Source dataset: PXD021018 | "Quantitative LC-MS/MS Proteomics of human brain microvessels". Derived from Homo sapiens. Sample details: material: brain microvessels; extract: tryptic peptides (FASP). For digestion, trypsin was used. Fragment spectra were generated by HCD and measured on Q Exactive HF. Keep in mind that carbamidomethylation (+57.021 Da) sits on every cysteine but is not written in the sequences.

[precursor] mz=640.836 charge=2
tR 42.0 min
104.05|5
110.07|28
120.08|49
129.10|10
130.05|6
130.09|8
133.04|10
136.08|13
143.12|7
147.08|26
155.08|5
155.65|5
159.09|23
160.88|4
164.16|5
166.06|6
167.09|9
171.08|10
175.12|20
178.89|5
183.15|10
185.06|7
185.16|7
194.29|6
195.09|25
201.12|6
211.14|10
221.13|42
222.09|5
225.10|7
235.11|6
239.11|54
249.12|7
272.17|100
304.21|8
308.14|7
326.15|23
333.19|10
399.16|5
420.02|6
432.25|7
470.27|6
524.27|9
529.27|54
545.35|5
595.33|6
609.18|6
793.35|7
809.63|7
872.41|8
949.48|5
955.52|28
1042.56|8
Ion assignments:
333.19 → y2
955.52 → y8
1042.56 → y9
239.11 → b2
326.15 → b3
129.10 → y1-H2O
130.09 → y1-NH3
308.14 → b3-H2O
524.27 → internal-PPTDL
110.07 → immonium H
159.09 → immonium W
Rank 1: THSPPTDLVWK, confident, 99%
Monoisotopic mass: 1279.6561 Da
Matched intensity: 27%
Organism: Homo sapiens
Specificity: one end was not made by the enzyme